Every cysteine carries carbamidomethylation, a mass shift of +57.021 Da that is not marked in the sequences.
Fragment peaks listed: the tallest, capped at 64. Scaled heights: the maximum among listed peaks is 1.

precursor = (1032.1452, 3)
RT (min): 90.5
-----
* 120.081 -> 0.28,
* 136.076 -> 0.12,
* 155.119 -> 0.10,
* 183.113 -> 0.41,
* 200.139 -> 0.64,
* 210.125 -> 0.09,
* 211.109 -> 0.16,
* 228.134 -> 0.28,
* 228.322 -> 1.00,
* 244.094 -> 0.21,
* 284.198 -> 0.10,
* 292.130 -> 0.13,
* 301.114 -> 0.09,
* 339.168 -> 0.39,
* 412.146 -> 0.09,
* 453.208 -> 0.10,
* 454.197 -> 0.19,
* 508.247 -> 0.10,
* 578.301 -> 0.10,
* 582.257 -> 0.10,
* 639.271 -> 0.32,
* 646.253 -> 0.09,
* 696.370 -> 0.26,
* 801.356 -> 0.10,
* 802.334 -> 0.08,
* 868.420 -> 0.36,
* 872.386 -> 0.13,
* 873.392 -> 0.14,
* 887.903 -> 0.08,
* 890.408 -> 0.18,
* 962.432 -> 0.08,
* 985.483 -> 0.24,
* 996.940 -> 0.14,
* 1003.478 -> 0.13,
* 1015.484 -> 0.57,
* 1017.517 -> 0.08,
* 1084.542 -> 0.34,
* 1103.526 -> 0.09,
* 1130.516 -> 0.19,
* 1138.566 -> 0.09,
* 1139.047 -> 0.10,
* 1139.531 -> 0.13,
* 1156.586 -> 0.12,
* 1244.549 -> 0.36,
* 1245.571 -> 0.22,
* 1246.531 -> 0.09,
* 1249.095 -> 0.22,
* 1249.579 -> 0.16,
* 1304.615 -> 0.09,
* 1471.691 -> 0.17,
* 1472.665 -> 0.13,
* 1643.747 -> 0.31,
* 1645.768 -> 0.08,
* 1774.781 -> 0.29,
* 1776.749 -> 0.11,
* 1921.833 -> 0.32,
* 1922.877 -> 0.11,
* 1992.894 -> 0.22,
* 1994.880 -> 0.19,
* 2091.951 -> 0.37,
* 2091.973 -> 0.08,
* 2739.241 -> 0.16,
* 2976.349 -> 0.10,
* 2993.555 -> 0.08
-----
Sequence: QVQDQGYAIVAFMGDNLNDFGDETYRK
Confidence in the match: 0.99
Also possible: none found
Mods: none
Chemical formula: C135H200N36O46S
Calculated monoisotopic mass: 3093.4138 Da
Intensity explained: 67%
Peptide ends: one end was not made by the enzyme
Residues the ladder does not order: Q1-V2, D4-A8, G14-D15, N16-L17, G21-D22, E23-K27
Assigned peaks:
120.081  imm F
136.076  imm Y
200.139  a2
210.125  b2-H2O
211.109  b2-NH3
228.134  b2
244.094  internal QD
284.198  internal AIV
292.130  internal GYA
301.114  internal DQG
339.168  b3-NH3
453.208  b4-H2O
454.197  b4-NH3
508.247  y8(2+)
582.257  b5-NH3
639.271  b6-NH3
696.370  y5
801.356  b7-H2O
802.334  b7-NH3
868.420  y7
872.386  b8-H2O
887.903  y15(2+)
890.408  b8
985.483  b9-H2O
996.940  y17(2+)
1003.478  b9
1015.484  y8
1084.542  b10-H2O
1130.516  y9
1156.586  b11-NH3
1244.549  y10
1471.691  y12
1643.747  y14
1774.781  y15
1921.833  y16
1992.894  y17
2091.951  y18
2739.241  y24

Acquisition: The material is from Kingella kingae PYKK081. Experimental condition: strain: KK03; genotype: wild type; material: purified type IV pili; medium: chocolate agar. Cleavage enzyme: trypsin. Spectrometer: Orbitrap Exploris 480.